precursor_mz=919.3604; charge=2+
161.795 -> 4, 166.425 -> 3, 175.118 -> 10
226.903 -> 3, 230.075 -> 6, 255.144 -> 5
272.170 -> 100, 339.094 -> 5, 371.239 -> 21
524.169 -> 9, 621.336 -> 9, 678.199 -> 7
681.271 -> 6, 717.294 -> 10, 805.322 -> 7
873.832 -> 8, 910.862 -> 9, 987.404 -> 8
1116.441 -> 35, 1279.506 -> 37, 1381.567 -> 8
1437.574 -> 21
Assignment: DNGNGTYSC[Glutathione]SYVPR
Confidence: fairly high
Other possibilities: none
PTMs: glutathionylation on C9
Molecular formula: C73H108N22O30S2
Monoisotopic mass: 1836.7043 Da
Precursor mass error: +1.1 ppm
Share of listed intensity explained: 74%
Bond coverage: 8 of 13
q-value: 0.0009
Protein match: Filamin-A (FLNA, P21333)
Organism: Homo sapiens
Stretches of unproven order: D1-N2, G3-N4, G5-T6, S8-C9, S10-Y11
Assignments:
272.170,y2
1279.506,y8
1116.441,y7
371.239,y3
1437.574,y10
175.118,y1
621.336,y5
230.075,b2
255.144,y2-17

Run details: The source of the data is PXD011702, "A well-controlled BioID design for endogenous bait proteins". organism=Homo sapiens. Sample conditions: strain: HCT116; material: cells; treatment: doxorubicin and biotin; dose: doxorubicin 1 µM; biotin 50 µM; time: 24 h; medium: McCoy's 5A with dialyzed FBS; extract: streptavidin enrichment of biotinylated proteins. Enzyme used for proteolysis: trypsin. The peptides were measured on Q Exactive. Peaks come from MaxQuant's processed lists, in which most multiply charged fragments are given as 1+.